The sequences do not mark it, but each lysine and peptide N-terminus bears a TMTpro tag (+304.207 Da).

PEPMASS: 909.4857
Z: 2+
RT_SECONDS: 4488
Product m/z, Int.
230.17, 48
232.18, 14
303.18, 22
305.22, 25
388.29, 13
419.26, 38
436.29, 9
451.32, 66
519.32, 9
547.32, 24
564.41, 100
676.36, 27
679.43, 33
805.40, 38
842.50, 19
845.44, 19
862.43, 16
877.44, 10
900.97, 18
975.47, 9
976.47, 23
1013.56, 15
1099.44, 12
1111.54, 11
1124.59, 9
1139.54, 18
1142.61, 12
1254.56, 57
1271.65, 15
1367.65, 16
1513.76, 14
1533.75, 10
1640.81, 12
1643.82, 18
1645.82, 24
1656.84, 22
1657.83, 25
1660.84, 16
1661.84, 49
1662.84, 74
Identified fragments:
451.32,y1 +K
564.41,y2 +L
679.43,y3 +D
842.50,y4 +Y
1013.56,y6 +GN
1142.61,y7 +E
1271.65,y8 +E
419.26,b1 +N
547.32,b2 +Q
676.36,b3 +E
805.40,b4 +E
862.43,b5 +G
976.47,b6 +N
1139.54,b7 +Y
1254.56,b8 +D
1367.65,b9 +L
1124.59,y7-H2O
519.32,a2
1111.54,a7
900.97,precursor-NH3^2
305.22,cleaved tag
Putative IDs:
* NQEEGNYDLK - 99%
Formula: C66[13C]14H126N16[15N]4O27 | Error: +6.4 ppm | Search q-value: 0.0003 | Protein match: Low-density lipoprotein receptor-related protein 11 (Lrp11, Q8CB67) | Protein positions: 408-417 | Organism: Mus musculus | Neutral mass: 1816.957 Da

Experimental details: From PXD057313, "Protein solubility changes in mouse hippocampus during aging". Source species: Mus musculus. Experimental condition: run type: fraction series; material: hippocampus; fraction: 27. For digestion, trypsin was used. Mass spectrometer: Orbitrap Exploris 480. Fragmentation method: HCD.